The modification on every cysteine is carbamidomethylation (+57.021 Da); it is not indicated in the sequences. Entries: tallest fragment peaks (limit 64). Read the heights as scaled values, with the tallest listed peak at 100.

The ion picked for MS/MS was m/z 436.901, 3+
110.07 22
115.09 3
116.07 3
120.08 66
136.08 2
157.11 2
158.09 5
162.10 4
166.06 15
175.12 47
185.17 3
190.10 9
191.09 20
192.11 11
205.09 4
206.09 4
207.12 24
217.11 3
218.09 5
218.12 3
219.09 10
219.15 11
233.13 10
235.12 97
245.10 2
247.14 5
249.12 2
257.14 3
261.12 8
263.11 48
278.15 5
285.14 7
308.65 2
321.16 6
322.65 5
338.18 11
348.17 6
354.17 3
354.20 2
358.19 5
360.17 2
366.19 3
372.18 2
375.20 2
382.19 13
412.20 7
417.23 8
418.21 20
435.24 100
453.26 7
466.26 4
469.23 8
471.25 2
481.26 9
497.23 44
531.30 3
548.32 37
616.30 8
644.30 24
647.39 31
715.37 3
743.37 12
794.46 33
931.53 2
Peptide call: (ac)-THPHFVIPYR [secure, 99%]
Mods: acetylation on the N-terminus | Calculated monoisotopic mass: 1307.6775 Da | Source protein: Amyloid-beta precursor protein (APP, P05067) | Residues whose order the peaks leave open: T1-P3
Peak assignments: {"y3": 435.24, "int HP": 235.12, "immonium F": 120.08, "b2-H2O": 263.11, "y1": 175.12, "b4-H2O": 497.23, "y4": 548.32, "y6": 794.46, "y5": 647.39, "b5-H2O": 644.30, "int HP-CO": 207.12, "immonium H": 110.07, "y3-NH3": 418.21, "int PHF": 382.19, "b6-H2O": 743.37, "y2": 338.18, "int FV-CO": 219.15, "int PY-CO": 233.13, "int PHFV": 481.26, "int PY": 261.12, "y3-H2O": 417.23, "int HF": 285.14, "y2-NH3": 321.16, "int FV": 247.14, "b5-H2O 2+": 322.65, "y1-NH3": 158.09, "y7 2+": 466.26, "int HF-CO": 257.14, "y4-NH3": 531.30, "y3 2+": 218.12, "a1": 116.07, "y7": 931.53, "immonium Y": 136.08, "b4-H2O 2+": 249.12, "b6-H2O 2+": 372.18, "b3-H2O": 360.17, "y1-H2O": 157.11}

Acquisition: The sample was taken from Homo sapiens. Digested with trypsin. Fragmentation type: HCD.